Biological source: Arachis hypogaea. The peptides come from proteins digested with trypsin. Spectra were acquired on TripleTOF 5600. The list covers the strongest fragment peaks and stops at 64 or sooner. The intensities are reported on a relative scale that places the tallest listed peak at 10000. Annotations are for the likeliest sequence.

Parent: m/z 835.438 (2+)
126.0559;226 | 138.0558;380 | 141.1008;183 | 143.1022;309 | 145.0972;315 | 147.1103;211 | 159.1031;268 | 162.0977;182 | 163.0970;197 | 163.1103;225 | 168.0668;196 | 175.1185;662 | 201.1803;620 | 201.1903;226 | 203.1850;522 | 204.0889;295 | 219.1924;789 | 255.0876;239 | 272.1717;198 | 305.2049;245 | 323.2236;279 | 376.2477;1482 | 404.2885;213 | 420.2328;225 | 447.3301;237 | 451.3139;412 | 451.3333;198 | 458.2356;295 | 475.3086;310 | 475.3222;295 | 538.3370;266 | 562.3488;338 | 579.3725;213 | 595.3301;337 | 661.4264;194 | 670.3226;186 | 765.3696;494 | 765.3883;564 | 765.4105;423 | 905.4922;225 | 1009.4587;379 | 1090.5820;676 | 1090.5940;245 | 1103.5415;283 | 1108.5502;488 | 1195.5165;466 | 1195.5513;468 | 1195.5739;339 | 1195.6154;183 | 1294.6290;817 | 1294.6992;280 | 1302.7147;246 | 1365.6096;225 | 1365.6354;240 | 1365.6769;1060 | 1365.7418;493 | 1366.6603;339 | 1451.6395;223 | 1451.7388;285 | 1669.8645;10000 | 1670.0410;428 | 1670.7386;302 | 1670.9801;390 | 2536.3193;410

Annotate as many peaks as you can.
y1 = 175.1185, y7 = 765.3883, y9 = 1009.4587, y11 = 1195.5513, y12 = 1294.6290, b1 = 376.2477, b2 = 475.3222, b3 = 562.3488, b4 = 661.4264, b6 = 905.4922, a2 = 447.3301, p = 1669.8645

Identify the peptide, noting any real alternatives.
[+304.2054]-AVSVEDATAFAER - confident

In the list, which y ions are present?
y1, y7, y9, y11 and y12.

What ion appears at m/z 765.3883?
m/z 765.3883: y7, the last 7 residues (ATAFAER), charge 1+.

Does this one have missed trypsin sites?
Missed cleavages: none.

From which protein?
Ras-related protein RABA1f (Ahy_A03g011489, A0A444ZWG8), residues 135 to 147.